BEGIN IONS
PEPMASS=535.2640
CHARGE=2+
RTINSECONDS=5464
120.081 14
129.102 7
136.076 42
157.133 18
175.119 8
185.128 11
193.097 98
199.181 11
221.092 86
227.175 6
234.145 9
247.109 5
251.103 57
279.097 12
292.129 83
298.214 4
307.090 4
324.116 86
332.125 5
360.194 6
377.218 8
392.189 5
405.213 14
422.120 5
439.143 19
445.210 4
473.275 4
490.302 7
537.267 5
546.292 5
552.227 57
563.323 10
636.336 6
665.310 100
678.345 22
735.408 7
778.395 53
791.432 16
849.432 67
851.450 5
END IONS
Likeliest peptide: GYALLIDC(+45.99)R
P(correct): 99%
Modified residues: methylthio (MMTS) blocking on C8
Formula: C46H76N12O13S2
Monoisotopic mass: 1068.5096 Da
Precursor mass error: +3.6 ppm
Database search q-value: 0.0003
Protein match: Galactokinase (Galk1, A0A8I6ARU6)
Taxon: Rattus norvegicus
Residues the ladder does not order: G1-Y2
Peaks accounted for: 175.119 = y1; 324.116 = y2; 439.143 = y3; 552.227 = y4; 665.310 = y5; 778.395 = y6; 849.432 = y7; 221.092 = b2; 292.129 = b3; 405.213 = b4; 307.090 = y2-NH3; 422.120 = y3-NH3; 193.097 = a2; 377.218 = a4; 157.133 = int(AL-CO); 185.128 = int(AL); 199.181 = int(LL-CO); 227.175 = int(LL); 298.214 = int(ALL); 136.076 = imm(Y)

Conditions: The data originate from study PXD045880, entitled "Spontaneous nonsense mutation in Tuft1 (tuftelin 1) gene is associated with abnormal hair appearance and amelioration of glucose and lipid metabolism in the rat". The sample comes from Rattus norvegicus. Sample conditions: strain: BXH6 recombinant inbred; material: liver; genotype: wild type. Protein cleavage by trypsin. Fragmentation was carried out by HCD, with Orbitrap Exploris 480 as the instrument.